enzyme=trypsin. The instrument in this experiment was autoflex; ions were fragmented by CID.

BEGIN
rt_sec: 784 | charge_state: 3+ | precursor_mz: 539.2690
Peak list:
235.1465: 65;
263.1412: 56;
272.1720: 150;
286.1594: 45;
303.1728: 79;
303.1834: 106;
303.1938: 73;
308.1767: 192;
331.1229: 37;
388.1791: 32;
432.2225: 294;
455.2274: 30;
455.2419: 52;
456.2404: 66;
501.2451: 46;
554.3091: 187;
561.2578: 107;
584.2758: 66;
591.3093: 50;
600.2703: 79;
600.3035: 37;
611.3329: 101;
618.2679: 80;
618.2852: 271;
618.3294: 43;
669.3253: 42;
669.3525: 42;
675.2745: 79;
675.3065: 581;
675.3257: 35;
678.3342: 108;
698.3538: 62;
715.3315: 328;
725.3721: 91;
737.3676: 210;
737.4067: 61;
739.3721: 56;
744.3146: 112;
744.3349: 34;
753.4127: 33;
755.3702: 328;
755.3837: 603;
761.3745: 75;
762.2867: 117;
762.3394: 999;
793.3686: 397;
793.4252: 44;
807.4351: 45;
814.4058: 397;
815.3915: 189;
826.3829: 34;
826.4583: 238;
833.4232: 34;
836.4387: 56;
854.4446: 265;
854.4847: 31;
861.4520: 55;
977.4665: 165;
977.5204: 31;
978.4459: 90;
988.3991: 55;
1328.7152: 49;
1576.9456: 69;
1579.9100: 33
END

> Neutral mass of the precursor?
1614.785 Da, i.e. (m/z − 1.00728) × 3.

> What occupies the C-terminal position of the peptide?
Arginine, symbol R.

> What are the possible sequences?
1) GIHFVGSGVSGGEEGAR | near certain

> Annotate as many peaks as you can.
[(303.1728, "y3"), (432.2225, "y4"), (561.2578, "y5"), (618.2852, "y6"), (675.3065, "y7"), (762.3394, "y8"), (308.1767, "b3"), (455.2419, "b4"), (554.3091, "b5"), (611.3329, "b6"), (698.3538, "b7"), (755.3837, "b8"), (854.4446, "b9"), (600.2703, "y6-H2O"), (744.3349, "y8-H2O"), (737.3676, "b8-H2O"), (836.4387, "b9-H2O"), (826.4583, "a9"), (331.1229, "int. SGGE")]